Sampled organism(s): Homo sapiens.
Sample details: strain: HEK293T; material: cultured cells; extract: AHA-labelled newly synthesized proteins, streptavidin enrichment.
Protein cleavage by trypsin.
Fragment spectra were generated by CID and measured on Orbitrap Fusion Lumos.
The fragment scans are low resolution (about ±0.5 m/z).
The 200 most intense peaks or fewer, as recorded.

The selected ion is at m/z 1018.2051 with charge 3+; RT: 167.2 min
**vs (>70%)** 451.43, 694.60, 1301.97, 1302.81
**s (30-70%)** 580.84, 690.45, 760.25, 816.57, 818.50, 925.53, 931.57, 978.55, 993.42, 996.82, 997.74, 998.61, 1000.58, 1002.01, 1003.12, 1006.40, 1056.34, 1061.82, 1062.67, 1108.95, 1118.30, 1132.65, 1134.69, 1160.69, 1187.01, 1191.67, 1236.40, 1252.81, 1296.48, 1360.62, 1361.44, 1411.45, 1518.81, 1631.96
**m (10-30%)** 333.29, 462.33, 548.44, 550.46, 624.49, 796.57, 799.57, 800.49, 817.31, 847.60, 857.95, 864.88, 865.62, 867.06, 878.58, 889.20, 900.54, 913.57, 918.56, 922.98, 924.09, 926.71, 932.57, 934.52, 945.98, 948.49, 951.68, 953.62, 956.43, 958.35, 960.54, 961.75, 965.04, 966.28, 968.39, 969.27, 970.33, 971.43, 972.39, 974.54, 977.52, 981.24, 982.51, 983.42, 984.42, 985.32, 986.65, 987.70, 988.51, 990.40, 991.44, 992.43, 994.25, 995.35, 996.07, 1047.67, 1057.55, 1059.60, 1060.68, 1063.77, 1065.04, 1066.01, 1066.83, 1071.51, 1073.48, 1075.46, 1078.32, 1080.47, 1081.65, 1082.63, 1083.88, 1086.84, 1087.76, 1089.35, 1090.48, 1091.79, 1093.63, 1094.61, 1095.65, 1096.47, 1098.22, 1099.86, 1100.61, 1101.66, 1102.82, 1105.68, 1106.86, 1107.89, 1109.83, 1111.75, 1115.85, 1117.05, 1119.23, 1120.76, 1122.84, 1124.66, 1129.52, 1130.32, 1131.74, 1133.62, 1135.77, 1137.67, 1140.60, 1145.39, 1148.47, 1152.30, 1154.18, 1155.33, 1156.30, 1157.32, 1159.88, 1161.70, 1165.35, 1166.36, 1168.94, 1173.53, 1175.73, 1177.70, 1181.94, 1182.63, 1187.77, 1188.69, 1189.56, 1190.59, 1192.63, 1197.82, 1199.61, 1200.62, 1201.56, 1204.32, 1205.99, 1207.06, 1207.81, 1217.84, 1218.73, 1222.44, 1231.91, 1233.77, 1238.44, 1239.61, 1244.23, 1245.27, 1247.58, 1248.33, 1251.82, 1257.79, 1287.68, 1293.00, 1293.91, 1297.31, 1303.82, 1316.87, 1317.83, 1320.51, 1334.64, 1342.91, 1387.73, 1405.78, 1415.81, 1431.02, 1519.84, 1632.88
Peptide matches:
- [TMTpro]-QITASELLSSAIITEEMLQDLETGR (confidence 0.99)
Calculated monoisotopic mass: 3051.5970 Da; Precursor mass error: -1.2 ppm; Cleavages seen: 15 of 24; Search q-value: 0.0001; Protein match: Epiplakin (EPPK1, P58107); Taxon: Homo sapiens; Residues the ladder does not order: Q1-S5, S9-A11, E16-M17, D20-L21, G24-R25
Annotation:
  1160.69 b8
  760.25 b12++
  1061.82 b17++
  1296.48 b21++
  1118.30 b18++
  818.50 y7
  690.45 y6
  1631.96 b13
  1411.45 b23++
  1518.81 b12
  816.57 b13++
  1191.67 y10
  1360.62 b22++
  931.57 y8
  1632.88 b13 isotope
  462.33 y4
  1192.63 y10 isotope
  333.29 y3
  867.06 b14++
  1519.84 b12 isotope
  1047.67 b7
  1405.78 b11
  934.52 b6
  932.57 y8 isotope
  1124.66 y20++
  1161.70 b8 isotope